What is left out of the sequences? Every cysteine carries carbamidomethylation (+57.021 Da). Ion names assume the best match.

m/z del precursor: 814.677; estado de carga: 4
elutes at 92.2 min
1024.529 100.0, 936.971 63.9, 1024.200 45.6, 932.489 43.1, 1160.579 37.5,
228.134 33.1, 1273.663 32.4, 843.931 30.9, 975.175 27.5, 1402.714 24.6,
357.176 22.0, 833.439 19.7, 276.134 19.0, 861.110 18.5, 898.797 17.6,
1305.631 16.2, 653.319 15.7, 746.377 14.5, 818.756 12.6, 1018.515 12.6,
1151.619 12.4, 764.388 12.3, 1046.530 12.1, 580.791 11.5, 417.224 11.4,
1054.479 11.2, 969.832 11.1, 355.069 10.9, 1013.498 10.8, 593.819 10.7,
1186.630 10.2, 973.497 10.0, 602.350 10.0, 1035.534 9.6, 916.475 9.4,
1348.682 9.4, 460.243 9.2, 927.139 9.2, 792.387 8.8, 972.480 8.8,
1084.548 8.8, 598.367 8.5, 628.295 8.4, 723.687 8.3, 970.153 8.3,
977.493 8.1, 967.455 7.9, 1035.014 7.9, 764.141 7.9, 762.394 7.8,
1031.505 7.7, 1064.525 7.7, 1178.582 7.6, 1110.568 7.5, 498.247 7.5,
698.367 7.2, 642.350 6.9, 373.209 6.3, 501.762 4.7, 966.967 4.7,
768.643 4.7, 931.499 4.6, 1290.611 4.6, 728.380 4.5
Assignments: 1024.53 -> y25+++ iso1 | 936.97 -> y15++ | 1024.20 -> y25+++ | 932.49 -> y23+++ | 843.93 -> y14++ | 975.18 -> y24+++ | 357.18 -> LNE internal | 861.11 -> y21+++ | 898.80 -> y22+++ | 593.82 -> b10++ | 1186.63 -> b10+ | 973.50 -> y8+ | 916.48 -> b8+ | 977.49 -> y16-H2O++ | 1035.01 -> y17++ | 762.39 -> y13++ | 1110.57 -> y9+ | 698.37 -> y12++ | 642.35 -> b11++ | 728.38 -> y18+++
Best match: AIFQTIQNRNPVWYQALTHGLNEEQRK selected as M+1
Assignment confidence: fairly high
Modified residues: none
Molecular formula: C145H224N44O42
Theoretical neutral mass: 3253.6745 Da
Bond coverage: 15 of 26
From protein: Importin-7 (IPO7, O95373)

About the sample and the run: The sample material stems from Homo sapiens. Sample details: strain: U2OS; treatment: hydroxyurea; time: 2 h; extract: His10-SUMO-2 conjugate purification (denaturing). Digestion enzyme: trypsin. Dissociation method: HCD.